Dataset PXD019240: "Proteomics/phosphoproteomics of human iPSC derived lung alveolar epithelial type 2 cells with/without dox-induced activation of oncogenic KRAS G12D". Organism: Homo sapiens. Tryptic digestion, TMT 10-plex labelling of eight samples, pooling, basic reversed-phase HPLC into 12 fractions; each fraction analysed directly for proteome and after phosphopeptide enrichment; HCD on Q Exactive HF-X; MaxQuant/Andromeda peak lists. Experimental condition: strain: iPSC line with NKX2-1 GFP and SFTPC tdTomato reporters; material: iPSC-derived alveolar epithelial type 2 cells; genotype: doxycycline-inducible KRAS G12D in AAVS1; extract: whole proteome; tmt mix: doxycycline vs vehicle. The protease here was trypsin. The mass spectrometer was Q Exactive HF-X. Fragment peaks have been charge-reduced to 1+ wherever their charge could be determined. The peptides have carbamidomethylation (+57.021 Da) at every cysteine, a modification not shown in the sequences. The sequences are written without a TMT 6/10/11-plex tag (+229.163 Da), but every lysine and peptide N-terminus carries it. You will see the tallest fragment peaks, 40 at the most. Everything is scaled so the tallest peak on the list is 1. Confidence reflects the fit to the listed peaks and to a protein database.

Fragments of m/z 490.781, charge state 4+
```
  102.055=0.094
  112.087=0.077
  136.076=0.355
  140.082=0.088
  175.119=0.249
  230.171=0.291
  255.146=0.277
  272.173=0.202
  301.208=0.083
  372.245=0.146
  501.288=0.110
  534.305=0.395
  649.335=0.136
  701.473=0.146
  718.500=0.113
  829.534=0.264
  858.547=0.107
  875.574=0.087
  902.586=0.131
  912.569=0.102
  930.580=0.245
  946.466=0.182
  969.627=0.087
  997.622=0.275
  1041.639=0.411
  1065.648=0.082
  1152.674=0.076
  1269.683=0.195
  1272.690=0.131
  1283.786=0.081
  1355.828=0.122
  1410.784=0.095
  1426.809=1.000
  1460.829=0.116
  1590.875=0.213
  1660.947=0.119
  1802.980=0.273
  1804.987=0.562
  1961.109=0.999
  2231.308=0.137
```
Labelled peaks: imm. E 102.055 | imm. R-NH3 112.087 | imm. Y 136.076 | y1 175.119 | tag ion 230.171 | y2-NH3 255.146 | y2 272.173 | b1 301.208 | b2 372.245 | b3 501.288 | y4 534.305 | y5 649.335 | b4 858.547 | y8 946.466 | b5-NH3 997.622 | b9 1426.809
Candidates:
1. AAEKRPAEDYVPR (confidence 99%)
Molecular formula: C81[13C]8H144N22[15N]2O25
Calculated monoisotopic mass: 1959.0944 Da
Share of listed intensity explained: 45%
Precursor neutral mass: 1959.095 Da